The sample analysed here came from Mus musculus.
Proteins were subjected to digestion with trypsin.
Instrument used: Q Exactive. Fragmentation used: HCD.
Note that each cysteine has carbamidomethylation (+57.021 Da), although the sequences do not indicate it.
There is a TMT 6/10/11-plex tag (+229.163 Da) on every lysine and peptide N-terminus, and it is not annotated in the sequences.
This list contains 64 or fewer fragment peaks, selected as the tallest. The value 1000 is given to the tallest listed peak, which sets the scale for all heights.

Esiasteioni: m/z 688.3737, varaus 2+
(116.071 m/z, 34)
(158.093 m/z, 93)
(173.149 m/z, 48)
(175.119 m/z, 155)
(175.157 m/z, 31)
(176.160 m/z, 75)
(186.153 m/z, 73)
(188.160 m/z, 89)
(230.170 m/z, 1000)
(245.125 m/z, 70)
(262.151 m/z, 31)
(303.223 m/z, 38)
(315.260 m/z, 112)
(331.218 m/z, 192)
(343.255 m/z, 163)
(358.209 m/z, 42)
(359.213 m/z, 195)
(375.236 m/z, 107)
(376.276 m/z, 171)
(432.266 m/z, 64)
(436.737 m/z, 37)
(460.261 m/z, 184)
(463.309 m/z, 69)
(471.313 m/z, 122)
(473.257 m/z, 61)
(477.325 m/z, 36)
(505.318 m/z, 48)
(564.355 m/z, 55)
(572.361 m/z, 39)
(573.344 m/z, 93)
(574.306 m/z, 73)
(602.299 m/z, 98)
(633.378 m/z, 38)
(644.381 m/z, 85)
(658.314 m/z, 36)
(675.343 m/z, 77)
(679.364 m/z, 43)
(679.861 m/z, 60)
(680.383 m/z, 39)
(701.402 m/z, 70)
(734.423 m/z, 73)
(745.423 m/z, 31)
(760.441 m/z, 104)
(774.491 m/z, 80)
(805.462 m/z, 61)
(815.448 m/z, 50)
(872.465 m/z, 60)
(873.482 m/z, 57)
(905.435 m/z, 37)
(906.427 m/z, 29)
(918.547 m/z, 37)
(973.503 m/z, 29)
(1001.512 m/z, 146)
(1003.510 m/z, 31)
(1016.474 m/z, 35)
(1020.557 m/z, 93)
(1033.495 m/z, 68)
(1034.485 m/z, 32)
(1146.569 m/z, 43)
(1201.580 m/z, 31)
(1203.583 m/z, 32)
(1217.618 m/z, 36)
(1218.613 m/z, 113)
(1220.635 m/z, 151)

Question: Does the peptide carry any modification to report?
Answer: No.

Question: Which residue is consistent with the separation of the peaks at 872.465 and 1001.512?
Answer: Difference 129.047, in line with glutamate (E) (residue mass 129.043).

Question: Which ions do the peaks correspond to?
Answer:
| m/z | ion |
|---|---|
| 230.17 | cleaved tag |
| 343.26 | b1 |
| 175.12 | y1 |
| 1001.51 | b7 |
| 471.31 | b2 |
| 315.26 | a1 |
| 375.24 | y3 |
| 158.09 | y1-NH3 |
| 675.34 | y6 |
| 245.13 | y2-NH3 |
| 701.40 | b4 |
| 1033.50 | y9 |
| 679.86 | p-NH3^2 |
| 872.47 | b6 |
| 815.45 | b5 |
| 679.36 | p-H2O^2 |
| 358.21 | y3-NH3 |
| 572.36 | b3 |
| 905.44 | y8 |
| 658.31 | y6-NH3 |
| 1016.47 | y9-NH3 |
| 262.15 | y2 |

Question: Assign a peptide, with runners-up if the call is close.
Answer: LQTENGELSR (confidence 99%)

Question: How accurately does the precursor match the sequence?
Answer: The theoretical value, m/z 688.3726, yields a relative error of +1.6 ppm.

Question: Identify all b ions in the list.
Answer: b1, b2, b3, b4, b5, b6 and b7.

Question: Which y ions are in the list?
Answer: y1, y2, y3, y6, y8 and y9.

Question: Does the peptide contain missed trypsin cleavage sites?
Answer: No missed sites.